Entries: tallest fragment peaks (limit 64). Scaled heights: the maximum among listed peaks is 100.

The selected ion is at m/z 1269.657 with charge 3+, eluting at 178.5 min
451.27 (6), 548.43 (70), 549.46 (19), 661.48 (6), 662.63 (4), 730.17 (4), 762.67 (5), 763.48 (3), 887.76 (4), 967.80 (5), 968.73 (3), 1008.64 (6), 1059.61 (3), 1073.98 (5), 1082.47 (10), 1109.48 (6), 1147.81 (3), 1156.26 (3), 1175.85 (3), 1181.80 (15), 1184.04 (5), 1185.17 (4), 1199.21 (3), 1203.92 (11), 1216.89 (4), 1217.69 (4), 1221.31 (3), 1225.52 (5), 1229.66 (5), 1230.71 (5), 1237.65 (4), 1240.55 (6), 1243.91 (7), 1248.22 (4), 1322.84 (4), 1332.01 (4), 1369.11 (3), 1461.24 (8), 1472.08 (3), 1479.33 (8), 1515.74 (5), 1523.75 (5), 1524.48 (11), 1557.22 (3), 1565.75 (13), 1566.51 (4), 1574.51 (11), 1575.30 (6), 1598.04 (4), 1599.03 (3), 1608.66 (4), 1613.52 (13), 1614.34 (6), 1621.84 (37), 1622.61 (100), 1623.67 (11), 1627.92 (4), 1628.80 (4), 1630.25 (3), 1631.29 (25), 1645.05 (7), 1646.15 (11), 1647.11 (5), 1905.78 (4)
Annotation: y1 at 451.27 | y2 at 548.43 | y3 at 661.48 | y4 at 762.67 | y12²⁺ at 730.17 | y18²⁺ at 1082.47 | b30²⁺ at 1630.25 | y2+i at 549.46
Leading candidate: TMIELSDNENPWTIFLETVDPELAASGATLPK[+304.2071], likely

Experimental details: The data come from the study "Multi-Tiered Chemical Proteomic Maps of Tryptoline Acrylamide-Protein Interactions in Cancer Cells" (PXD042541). Sample source (organism): Homo sapiens. Recorded for this sample: strain: Ramos; material: cells. Protease for the digest: trypsin. Fragmentation was done with CID. Fragment masses are of low resolution, good to about 0.5 m/z.